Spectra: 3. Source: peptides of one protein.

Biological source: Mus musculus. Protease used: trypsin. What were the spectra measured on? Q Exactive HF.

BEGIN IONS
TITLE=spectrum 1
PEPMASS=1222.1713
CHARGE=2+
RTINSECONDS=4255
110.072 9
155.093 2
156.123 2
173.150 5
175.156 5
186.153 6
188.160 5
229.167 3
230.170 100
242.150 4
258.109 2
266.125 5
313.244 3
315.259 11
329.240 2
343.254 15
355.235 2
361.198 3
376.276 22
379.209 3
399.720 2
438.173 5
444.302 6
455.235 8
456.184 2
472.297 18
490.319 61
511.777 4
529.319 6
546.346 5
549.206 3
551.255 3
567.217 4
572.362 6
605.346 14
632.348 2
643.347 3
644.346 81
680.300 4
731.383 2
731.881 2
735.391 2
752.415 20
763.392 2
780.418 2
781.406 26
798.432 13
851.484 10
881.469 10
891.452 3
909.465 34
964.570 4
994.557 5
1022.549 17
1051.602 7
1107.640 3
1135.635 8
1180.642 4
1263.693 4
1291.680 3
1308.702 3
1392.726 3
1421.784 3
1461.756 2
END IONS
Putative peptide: [TMT6plex]-LEGDHQLLQESLVFDNK[TMT6plex] (prob. 0.99)
Identified fragments: imm(H) = 110.072 | tag ion = 230.170 | int. QL = 242.150 | int. QE = 258.109 | int. HQ = 266.125 | a1 = 315.259 | b1 = 343.254 | int. QLL = 355.235 | y1 = 376.276 | int. HQL = 379.209 | int. GDHQ = 438.173 | a2 = 444.302 | b2 = 472.297 | y2 = 490.319 | b3 = 529.319 | y3 = 605.346 | b9 2+ = 632.348 | b4 = 644.346 | b11-H2O 2+ = 731.383 | b11-H2O 2+ iso1 = 731.881 | y4-NH3 = 735.391 | y4 = 752.415 | b5-H2O = 763.392 | b5 = 781.406 | y5 = 851.484 | a6 = 881.469 | b6-H2O = 891.452 | b6 = 909.465 | y6 = 964.570 | a7 = 994.557 | b7 = 1022.549 | y7 = 1051.602 | a8 = 1107.640 | b8 = 1135.635 | y8 = 1180.642 | b9 = 1263.693 | y9-NH3 = 1291.680 | y9 = 1308.702 | b10 = 1392.726 | y10 = 1421.784 | b11-H2O = 1461.756

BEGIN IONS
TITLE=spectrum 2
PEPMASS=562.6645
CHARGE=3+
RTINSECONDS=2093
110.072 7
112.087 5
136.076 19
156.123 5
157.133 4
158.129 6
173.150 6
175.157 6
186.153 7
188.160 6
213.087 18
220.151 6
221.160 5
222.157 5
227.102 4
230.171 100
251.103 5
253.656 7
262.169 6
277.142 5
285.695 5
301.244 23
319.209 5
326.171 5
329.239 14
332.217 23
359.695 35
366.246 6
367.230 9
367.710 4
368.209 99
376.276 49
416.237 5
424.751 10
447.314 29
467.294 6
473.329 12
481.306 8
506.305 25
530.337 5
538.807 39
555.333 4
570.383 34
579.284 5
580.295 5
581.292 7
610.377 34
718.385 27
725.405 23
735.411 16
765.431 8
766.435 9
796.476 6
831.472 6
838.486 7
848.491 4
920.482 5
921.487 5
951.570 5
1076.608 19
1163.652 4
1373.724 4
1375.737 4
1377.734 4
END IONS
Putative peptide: [TMT6plex]-HRPDLIDYAK[TMT6plex] (prob. 0.99)
Identified fragments: imm(H) = 110.072 | imm(R-NH3) = 112.087 | imm(Y) = 136.076 | int. PD = 213.087 | tag ion = 230.171 | b2-NH3 2+ = 253.656 | b2 2+ = 262.169 | int. PDL = 326.171 | b4-NH3 2+ = 359.695 | b1 = 367.230 | b4 2+ = 368.209 | y1 = 376.276 | b5-NH3 2+ = 416.237 | b5 2+ = 424.751 | y2 = 447.314 | b2-NH3 = 506.305 | b7 2+ = 538.807 | y3 = 610.377 | b4-NH3 = 718.385 | y4 = 725.405 | b4 = 735.411 | b5-NH3 = 831.472 | y5 = 838.486 | b5 = 848.491 | y6 = 951.570 | b7 = 1076.608 | y8 = 1163.652

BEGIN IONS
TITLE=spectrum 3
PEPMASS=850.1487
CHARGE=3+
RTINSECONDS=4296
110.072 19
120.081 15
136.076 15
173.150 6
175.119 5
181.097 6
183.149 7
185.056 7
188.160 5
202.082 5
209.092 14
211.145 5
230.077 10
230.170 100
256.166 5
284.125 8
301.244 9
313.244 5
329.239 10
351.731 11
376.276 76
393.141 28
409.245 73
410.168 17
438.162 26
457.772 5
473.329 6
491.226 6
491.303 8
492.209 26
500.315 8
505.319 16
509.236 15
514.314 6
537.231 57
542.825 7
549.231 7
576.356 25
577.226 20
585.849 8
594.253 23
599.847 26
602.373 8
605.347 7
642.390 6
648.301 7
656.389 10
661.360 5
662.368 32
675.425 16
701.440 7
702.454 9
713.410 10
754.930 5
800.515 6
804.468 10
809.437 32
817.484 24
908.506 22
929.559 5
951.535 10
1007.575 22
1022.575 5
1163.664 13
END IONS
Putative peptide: [TMT6plex]-K[TMT6plex]DDPIGNLNTAFEVAEK[TMT6plex] (prob. 0.99)
Identified fragments: imm(F) = 120.081 | tag ion = 230.170 | b2 2+ = 351.731 | y1 = 376.276 | b3 2+ = 409.245 | b4 2+ = 457.772 | y2 = 505.319 | b5 2+ = 514.314 | b6 2+ = 542.825 | y3 = 576.356 | b7 2+ = 599.847 | b8 2+ = 656.389 | y4 = 675.425 | b2 = 702.454 | b9 2+ = 713.410 | b10-H2O 2+ = 754.930 | y5 = 804.468 | y13-NH3 2+ = 809.437 | b3 = 817.484 | y6 = 951.535 | y7 = 1022.575

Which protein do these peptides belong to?
Alpha-actinin-3 (Actn3, O88990).

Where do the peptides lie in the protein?
HRPDLIDYAK (199-208), KDDPIGNLNTAFEVAEK (211-227), LEGDHQLLQESLVFDNK (701-717).

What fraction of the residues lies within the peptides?
5% (44 of 900 residues).